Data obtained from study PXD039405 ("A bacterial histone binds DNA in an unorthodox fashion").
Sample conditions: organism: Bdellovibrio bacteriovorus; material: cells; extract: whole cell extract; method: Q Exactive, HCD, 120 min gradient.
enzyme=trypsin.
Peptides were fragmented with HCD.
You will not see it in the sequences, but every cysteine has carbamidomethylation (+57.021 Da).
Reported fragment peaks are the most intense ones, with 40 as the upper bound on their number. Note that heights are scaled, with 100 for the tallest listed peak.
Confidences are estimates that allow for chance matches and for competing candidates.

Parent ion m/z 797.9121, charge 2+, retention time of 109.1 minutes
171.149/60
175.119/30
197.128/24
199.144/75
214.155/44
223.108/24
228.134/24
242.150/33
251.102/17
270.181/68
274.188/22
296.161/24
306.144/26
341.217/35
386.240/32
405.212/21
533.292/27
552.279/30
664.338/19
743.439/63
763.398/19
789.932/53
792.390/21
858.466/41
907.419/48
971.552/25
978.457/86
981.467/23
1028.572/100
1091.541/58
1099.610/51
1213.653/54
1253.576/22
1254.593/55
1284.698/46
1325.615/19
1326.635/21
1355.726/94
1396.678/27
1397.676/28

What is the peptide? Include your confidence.
VVAAYLADQMTDVAK - almost certain, 99%

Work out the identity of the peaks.
171.149 (a2), 199.144 (b2), 242.150 (int VAA), 270.181 (b3), 306.144 (int AAY), 341.217 (b4), 405.212 (int VAAY), 533.292 (y5), 664.338 (y6), 792.390 (y7), 907.419 (y8), 978.457 (y9), 1091.541 (y10), 1254.593 (y11), 1396.678 (y13), 1397.676 (y13 iso1)